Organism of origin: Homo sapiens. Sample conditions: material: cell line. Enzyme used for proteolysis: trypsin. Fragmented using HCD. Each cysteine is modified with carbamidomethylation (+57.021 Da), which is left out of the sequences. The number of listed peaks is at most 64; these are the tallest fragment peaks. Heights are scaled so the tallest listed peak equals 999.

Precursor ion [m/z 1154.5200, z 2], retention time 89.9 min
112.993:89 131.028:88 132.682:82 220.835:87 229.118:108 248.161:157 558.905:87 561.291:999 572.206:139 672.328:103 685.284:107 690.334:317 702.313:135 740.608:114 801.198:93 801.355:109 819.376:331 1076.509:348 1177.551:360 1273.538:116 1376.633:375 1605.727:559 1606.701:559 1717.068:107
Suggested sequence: VEMDNLDNAQTSGIEEPSETK picked at isotope +1
Estimated probability: 90%
Chemical formula: C93H151N25O41S
Calculated mass: 2306.0220 Da
Share of listed intensity explained: 74%
Bond coverage: 9 of 20
Protein match: Remodeling and spacing factor 1 (RSF1, Q96T23)
Measured neutral mass: 2307.025 Da (M+1 peak)
Order taken from the database: V1-E2, M3-L6, D7-N8, A9-Q10, S12-I14, P17-E19, T20-K21
Fragment assignments:
m/z 229.118: b2+
m/z 248.161: y2+
m/z 561.291: y5+
m/z 572.206: b5-NH3+
m/z 672.328: y6-H2O+
m/z 685.284: b6-NH3+
m/z 690.334: y6+
m/z 702.313: b6+
m/z 801.355: y7-H2O+
m/z 819.376: y7+
m/z 1076.509: y10+
m/z 1177.551: y11+
m/z 1376.633: y13+
m/z 1605.727: y15+